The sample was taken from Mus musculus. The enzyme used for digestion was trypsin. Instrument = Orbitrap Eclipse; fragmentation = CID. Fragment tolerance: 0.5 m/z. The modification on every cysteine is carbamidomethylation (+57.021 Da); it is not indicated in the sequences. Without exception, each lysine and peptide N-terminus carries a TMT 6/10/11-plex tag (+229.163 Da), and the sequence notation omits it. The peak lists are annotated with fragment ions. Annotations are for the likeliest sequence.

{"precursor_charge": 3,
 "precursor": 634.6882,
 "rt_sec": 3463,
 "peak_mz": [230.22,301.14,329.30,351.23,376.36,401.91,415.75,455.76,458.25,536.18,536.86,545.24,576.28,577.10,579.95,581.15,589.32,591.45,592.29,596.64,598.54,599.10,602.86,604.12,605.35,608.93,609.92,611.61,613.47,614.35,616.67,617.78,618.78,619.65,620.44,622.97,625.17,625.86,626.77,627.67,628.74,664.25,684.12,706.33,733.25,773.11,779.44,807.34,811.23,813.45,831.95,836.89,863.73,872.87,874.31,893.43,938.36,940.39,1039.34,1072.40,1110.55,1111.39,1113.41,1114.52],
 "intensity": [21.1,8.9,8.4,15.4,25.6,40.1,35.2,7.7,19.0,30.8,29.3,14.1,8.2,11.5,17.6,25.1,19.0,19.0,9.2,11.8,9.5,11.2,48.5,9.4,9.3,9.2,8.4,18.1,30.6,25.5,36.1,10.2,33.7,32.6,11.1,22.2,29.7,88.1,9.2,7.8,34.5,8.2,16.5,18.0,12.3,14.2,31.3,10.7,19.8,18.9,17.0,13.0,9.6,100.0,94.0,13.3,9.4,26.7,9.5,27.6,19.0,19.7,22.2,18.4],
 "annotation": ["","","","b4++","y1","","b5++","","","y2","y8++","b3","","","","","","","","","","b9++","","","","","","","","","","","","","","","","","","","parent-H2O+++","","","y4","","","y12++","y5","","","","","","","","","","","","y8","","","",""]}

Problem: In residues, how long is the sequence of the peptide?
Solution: Number of residues: 13.

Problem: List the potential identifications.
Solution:
  DSLREPPATGLCK | confident, 99%

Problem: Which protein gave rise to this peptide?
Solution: IQ motif and SEC7 domain-containing protein 2 (Iqsec2, Q5DU25), residues 709 to 721.

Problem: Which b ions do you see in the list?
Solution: b3, b4, b5 and b9.